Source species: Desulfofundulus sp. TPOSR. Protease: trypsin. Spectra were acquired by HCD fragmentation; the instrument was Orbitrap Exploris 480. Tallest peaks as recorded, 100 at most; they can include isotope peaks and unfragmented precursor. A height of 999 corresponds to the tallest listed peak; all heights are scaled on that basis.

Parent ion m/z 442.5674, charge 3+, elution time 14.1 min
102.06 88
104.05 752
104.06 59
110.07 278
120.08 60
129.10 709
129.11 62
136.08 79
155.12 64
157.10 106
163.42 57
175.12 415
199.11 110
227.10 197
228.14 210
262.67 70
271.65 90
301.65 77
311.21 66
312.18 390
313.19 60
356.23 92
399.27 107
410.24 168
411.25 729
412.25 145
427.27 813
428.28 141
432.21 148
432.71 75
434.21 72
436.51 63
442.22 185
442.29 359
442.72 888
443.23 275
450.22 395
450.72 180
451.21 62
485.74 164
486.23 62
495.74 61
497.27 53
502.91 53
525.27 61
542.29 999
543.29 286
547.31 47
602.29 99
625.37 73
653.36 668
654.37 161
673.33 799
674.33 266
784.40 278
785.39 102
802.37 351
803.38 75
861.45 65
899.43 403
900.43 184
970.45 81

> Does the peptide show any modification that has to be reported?
No modification to report.

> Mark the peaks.
102.06 [E immonium] | 104.05 [M immonium] | 110.07 [H immonium] | 120.08 [b3-H2O 2+] | 129.10 [internal GV-CO] | 129.11 [R immonium] | 157.10 [internal GV] | 175.12 [y1] | 199.11 [internal PE-CO] | 227.10 [internal PE] | 228.14 [internal AGV] | 262.67 [b6 2+] | 271.65 [y4 2+] | 312.18 [y2] | 356.23 [b4] | 399.27 [a5] | 410.24 [b5-NH3] | 411.25 [y3] | 412.25 [y3 13C] | 427.27 [b5] | 428.28 [b5 13C] | 450.22 [y7 2+] | 450.72 [y7 2+ 13C] | 485.74 [y8 2+] | 525.27 [y4-NH3] | 542.29 [y4] | 543.29 [y4 13C] | 625.37 [a7] | 653.36 [b7] | 654.37 [b7 13C] | 673.33 [y5] | 674.33 [y5 13C] | 784.40 [b8] | 802.37 [y6] | 803.38 [y6 13C] | 899.43 [y7] | 900.43 [y7 13C] | 970.45 [y8]

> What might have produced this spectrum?
KAGVAPEMMVHR (high)

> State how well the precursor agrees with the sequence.
Error +4.5 ppm vs. calculated m/z 442.5654.

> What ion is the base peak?
m/z: 542.29 | Ion: y4 | Description: the last 4 residues (MVHR), charge 1+